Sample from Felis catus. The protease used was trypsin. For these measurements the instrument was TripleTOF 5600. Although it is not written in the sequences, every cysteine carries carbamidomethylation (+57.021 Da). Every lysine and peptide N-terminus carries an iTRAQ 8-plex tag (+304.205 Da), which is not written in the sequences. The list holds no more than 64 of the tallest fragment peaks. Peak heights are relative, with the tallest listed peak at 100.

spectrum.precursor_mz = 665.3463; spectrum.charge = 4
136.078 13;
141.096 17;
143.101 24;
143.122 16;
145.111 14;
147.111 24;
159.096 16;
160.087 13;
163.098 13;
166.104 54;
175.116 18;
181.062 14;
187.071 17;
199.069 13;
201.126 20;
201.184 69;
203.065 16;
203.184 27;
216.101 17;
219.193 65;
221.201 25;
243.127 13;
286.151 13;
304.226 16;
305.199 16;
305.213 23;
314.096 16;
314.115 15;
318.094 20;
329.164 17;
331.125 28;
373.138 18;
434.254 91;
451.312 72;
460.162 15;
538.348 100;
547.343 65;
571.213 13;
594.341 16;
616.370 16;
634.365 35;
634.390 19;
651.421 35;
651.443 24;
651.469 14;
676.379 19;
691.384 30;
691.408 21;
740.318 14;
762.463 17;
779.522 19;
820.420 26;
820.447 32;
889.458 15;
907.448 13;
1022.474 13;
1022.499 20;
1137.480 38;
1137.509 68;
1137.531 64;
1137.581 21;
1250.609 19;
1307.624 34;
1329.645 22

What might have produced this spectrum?
ELSGESDDLGISQDEQLSK
Estimated confidence: 99%

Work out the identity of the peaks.
tag ion = 305.21; int. SDD = 318.09; int. SQD = 331.13; int. QDE = 373.14; b1 = 434.25; y1 = 451.31; y2 = 538.35; b2 = 547.34; b3-H2O = 616.37; b3 = 634.37; y3 = 651.44; y9++ = 676.38; b4 = 691.38; y4-NH3 = 762.46; b5 = 820.45; b6-H2O = 889.46; b7 = 1022.50; b8 = 1137.53; b9 = 1250.61; b10 = 1307.62

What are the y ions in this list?
y1, y2, y3 and y9.

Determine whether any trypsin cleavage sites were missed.
Missed cleavages: none.

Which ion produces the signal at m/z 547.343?
For m/z 547.343, the assignment is b2: the first 2 residues (EL), charge 1+.